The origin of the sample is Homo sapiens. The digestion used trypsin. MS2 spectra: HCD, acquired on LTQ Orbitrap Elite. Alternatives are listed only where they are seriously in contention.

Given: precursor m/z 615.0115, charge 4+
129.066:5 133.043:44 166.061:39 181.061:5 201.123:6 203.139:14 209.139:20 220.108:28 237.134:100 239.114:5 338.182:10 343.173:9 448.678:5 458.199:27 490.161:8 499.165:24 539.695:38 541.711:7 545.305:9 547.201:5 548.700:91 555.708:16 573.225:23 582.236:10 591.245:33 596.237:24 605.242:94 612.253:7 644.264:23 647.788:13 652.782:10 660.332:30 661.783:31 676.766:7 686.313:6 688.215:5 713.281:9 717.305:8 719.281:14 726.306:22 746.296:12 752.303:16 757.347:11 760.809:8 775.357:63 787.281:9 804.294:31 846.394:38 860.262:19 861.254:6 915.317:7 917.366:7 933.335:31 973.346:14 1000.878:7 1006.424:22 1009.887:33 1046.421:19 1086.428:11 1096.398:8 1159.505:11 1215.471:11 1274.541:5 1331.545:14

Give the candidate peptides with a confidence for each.
1) VHTEC(cam)C(cam)HGDLLEC(cam)ADDRADLA - firm

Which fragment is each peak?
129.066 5 n/a
133.043 44 imm(C(cam))
166.061 39 n/a
181.061 5 n/a
201.123 6 n/a
203.139 14 y2
209.139 20 a2
220.108 28 n/a
237.134 100 b2
239.114 5 int HT
338.182 10 b3
343.173 9 int DRA
448.678 5 n/a
458.199 27 int ADDR
490.161 8 n/a
499.165 24 n/a
539.695 38 b9-H2O 2+
541.711 7 n/a
545.305 9 y5
547.201 5 n/a
548.700 91 b9 2+
555.708 16 n/a
573.225 23 n/a
582.236 10 n/a
591.245 33 n/a
596.237 24 b10-H2O 2+
605.242 94 b10 2+
612.253 7 n/a
644.264 23 n/a
647.788 13 n/a
652.782 10 b11-H2O 2+
660.332 30 y6
661.783 31 b11 2+
676.766 7 n/a
686.313 6 n/a
688.215 5 n/a
713.281 9 n/a
717.305 8 b12-H2O 2+
719.281 14 n/a
726.306 22 b12 2+
746.296 12 n/a
752.303 16 b19 3+
757.347 11 y7-H2O
760.809 8 n/a
775.357 63 y7
787.281 9 b6
804.294 31 n/a
846.394 38 y8
860.262 19 n/a
861.254 6 n/a
915.317 7 n/a
917.366 7 n/a
933.335 31 n/a
973.346 14 n/a
1000.878 7 n/a
1006.424 22 y9
1009.887 33 n/a
1046.421 19 n/a
1086.428 11 n/a
1096.398 8 b9
1159.505 11 n/a
1215.471 11 n/a
1274.541 5 n/a
1331.545 14 n/a

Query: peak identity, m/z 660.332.
m/z 660.332 = y6; the last 6 residues (DRADLA), charge 1+.

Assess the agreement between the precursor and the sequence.
Calculation gives m/z 615.0111, hence an error of +0.6 ppm.

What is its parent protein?
Albumin (ALB, P02768), residues 265 to 285.